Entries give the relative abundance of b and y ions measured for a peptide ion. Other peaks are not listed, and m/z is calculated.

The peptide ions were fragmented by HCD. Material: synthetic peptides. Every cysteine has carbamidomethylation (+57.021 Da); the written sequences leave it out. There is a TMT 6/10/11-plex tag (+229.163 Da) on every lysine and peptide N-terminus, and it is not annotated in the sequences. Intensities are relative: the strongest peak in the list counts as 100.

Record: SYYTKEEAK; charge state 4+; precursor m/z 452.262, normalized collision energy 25
(224.160,7) = y2 2+
(353.203,6) = y4 2+
(376.276,55) = y1
(388.573,1) = y6 3+
(447.313,93) = y2
(480.266,17) = b2
(531.832,67) = y5 2+
(551.321,43) = b5 2+
(576.355,62) = y3
(582.355,78) = y6 2+
(615.842,16) = b6 2+
(643.329,20) = b3
(663.887,7) = y7 2+
(680.363,5) = b7 2+
(705.398,100) = y4

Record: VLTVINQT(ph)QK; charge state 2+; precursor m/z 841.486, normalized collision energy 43
(329.239,100) = b1
(376.276,51) = y1
(442.323,65) = b2
(504.334,29) = y2
(543.370,84) = b3
(642.439,47) = b4
(755.523,14) = b5
(869.566,8) = b6
(997.624,4) = b7

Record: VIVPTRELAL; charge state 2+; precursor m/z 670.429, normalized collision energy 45
(132.102,8) = y1
(203.139,9) = y2
(329.239,81) = b1
(442.323,85) = b2
(448.300,10) = b6 2+
(512.821,6) = b7 2+
(541.391,100) = b3
(569.363,3) = b8 2+
(601.367,5) = y5
(604.882,1) = b9 2+
(638.444,1) = b4
(702.414,2) = y6
(739.492,6) = b5
(799.467,17) = y7
(898.536,15) = y8
(1011.620,11) = y9
(1024.635,2) = b7

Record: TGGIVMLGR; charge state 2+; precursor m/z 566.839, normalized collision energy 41
(175.119,58) = y1
(232.140,13) = y2
(331.218,13) = b1
(345.224,10) = y3
(373.223,5) = y7 2+
(388.239,5) = b2
(445.261,36) = b3
(476.265,13) = y4
(558.345,100) = b4
(575.333,13) = y5
(657.413,98) = b5
(688.417,4) = y6
(745.439,7) = y7
(788.454,45) = b6
(802.460,30) = y8
(901.538,5) = b7

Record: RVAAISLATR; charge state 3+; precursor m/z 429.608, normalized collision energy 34
(175.119,46) = y1
(193.639,17) = b1 2+
(230.648,2) = y4 2+
(243.174,3) = b2 2+
(276.167,7) = y2
(278.692,12) = b3 2+
(314.211,23) = b4 2+
(330.706,1) = y6 2+
(347.204,41) = y3
(370.753,16) = b5 2+
(386.271,2) = b1
(414.269,53) = b6 2+
(460.288,31) = y4
(470.811,58) = b7 2+
(506.329,60) = b8 2+
(547.320,100) = y5
(556.377,5) = b3
(556.853,14) = b9 2+
(627.414,11) = b4
(660.404,16) = y6
(731.441,9) = y7
(740.498,3) = b5
(802.478,6) = y8
(827.530,9) = b6
(901.547,4) = y9
(940.614,2) = b7
(1011.651,1) = b8

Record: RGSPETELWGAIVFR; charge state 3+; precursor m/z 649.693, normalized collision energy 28
(175.119,13) = y1
(265.666,6) = b3 2+
(322.187,4) = y2
(378.714,20) = b5 2+
(421.256,11) = y3
(424.742,11) = y7 2+
(429.238,11) = b6 2+
(481.285,4) = y8 2+
(493.759,65) = b7 2+
(534.340,9) = y4
(550.301,100) = b8 2+
(605.377,15) = y5
(643.341,63) = b9 2+
(662.398,83) = y6
(671.851,22) = b10 2+
(707.370,22) = b11 2+
(756.420,4) = b5
(763.912,13) = b12 2+
(813.446,9) = b13 2+
(848.478,41) = y7
(886.980,4) = b14 2+
(961.562,9) = y8
(986.510,7) = b7
(1090.604,2) = y9
(1099.594,13) = b8
(1191.652,4) = y10

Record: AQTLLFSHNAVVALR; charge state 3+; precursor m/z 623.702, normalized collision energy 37
(175.119,39) = y1
(288.203,7) = y2
(301.207,11) = b1
(359.240,8) = y3
(429.266,11) = b2
(440.262,23) = y8 2+
(458.309,20) = y4
(483.778,9) = y9 2+
(530.314,59) = b3
(557.377,26) = y5
(564.324,10) = b8 2+
(621.346,27) = b9 2+
(628.414,54) = y6
(643.398,99) = b4
(656.864,27) = b10 2+
(706.398,10) = b11 2+
(742.457,100) = y7
(756.482,95) = b5
(879.516,28) = y8
(903.550,37) = b6
(966.548,36) = y9
(990.582,34) = b7
(1113.616,23) = y10
(1226.700,8) = y11